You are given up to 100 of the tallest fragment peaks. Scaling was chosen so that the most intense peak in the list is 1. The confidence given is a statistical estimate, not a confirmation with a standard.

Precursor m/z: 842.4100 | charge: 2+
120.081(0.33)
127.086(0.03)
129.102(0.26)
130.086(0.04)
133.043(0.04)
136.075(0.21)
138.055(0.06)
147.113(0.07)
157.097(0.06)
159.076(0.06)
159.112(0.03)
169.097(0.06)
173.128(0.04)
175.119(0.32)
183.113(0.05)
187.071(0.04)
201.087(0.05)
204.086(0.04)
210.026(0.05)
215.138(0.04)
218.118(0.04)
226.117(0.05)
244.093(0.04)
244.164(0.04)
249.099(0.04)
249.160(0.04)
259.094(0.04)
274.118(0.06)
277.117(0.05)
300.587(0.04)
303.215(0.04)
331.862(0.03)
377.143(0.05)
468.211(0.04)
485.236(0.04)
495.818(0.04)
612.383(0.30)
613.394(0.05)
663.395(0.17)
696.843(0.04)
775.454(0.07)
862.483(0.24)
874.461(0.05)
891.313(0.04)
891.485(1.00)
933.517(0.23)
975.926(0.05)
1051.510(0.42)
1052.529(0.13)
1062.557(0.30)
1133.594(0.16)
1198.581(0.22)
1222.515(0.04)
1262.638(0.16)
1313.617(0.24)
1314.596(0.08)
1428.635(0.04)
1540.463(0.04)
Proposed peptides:
1. VGVNDFC[Carbamidomethyl]PMGFGVKR isolated at M+1 (probable)
Monoisotopic mass: 1681.8069 Da
Intensity explained: 50%
From protein: Biglycan (BGN, P21810)
Measured neutral mass: 1682.805 Da (M+1 peak)
Residues whose order the peaks leave open: V1-G2, V3-N4, P8-M9, G10-V13
Peak labels: 891.485 (y8), 1051.510 (y9), 120.081 (imm. F), 175.119 (y1), 129.102 (a2), 1313.617 (y11), 1198.581 (y10), 663.395 (y6), 157.097 (b2), 874.461 (y8-NH3), 377.143 (internal NDF), 133.043 (imm. C(cam)), 303.215 (y2), 485.236 (b5), 468.211 (b5-NH3)

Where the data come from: Organism: Homo sapiens. Experimental condition: material: saphenous vein tissue; clinical group: normal saphenous vein; extract: 4 M guanidine hydrochloride extract. The proteins underwent trypsin digestion. MS/MS fragmentation: HCD.